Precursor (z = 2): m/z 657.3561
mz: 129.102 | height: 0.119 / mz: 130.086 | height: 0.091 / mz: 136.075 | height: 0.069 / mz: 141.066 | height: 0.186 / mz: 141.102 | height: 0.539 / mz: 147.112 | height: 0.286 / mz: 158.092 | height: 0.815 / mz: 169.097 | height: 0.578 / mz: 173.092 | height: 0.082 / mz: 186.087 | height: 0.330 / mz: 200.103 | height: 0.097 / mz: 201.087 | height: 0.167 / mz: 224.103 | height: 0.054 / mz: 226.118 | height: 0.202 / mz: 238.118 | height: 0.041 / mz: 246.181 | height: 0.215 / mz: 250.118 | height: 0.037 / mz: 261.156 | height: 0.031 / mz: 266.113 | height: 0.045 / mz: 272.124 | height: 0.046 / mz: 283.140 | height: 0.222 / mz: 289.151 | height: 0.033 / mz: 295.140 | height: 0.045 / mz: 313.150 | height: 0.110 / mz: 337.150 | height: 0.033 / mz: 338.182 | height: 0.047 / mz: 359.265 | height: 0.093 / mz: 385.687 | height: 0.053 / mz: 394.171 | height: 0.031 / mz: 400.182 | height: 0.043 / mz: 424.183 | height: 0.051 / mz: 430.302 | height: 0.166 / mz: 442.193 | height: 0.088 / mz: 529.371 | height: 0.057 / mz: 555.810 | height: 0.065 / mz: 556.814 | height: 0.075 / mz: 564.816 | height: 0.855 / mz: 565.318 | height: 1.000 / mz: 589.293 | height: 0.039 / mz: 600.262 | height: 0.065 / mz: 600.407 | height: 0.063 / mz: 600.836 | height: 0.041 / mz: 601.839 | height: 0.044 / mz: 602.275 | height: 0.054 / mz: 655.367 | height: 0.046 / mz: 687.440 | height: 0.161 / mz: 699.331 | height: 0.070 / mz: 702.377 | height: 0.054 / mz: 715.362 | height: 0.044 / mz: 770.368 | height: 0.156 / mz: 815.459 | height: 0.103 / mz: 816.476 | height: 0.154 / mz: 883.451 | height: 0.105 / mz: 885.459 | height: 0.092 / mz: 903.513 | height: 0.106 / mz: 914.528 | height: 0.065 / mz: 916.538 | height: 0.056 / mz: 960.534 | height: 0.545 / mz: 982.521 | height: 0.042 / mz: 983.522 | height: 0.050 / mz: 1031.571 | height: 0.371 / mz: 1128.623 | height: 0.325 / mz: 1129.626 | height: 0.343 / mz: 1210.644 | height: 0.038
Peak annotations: [(147.112, "y1"), (246.181, "y2"), (359.265, "y3"), (430.302, "y4"), (529.371, "y5"), (600.407, "y6"), (687.440, "y7"), (816.476, "y8"), (903.513, "y9"), (960.534, "y10"), (1031.571, "y11"), (1128.623, "y12"), (564.816, "y12++"), (186.087, "b2"), (283.140, "b3"), (129.102, "y1-H2O"), (130.086, "y1-NH3"), (555.810, "y12-H2O++"), (266.113, "b3-NH3"), (337.150, "b4-NH3"), (394.171, "b5-NH3"), (158.092, "a2"), (141.102, "int(AP-CO)"), (169.097, "int(AP)"), (226.118, "int(PAG)"), (313.150, "int(PAGS)"), (442.193, "int(PAGSE)"), (565.318, "y12++ isotope"), (1129.626, "y12 isotope")]
Proposed peptide: NAPAGSESAVALVK
ID confidence: 99%
Next best: nothing close
Formula: C56H96N16O20; Cleavages seen: 12 of 13; Order taken from the database: N1-A2
Apparently also in the isolation window: AEAQVIIEQANK (2+), giving b2 201.087, y2 261.156, b3 272.124, b4 400.182, y5 589.293, y6 702.377, y7 815.459, y8 914.528, b9 982.521

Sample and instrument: The proteins had been digested by trypsin. Instrument: Orbitrap Fusion, HCD.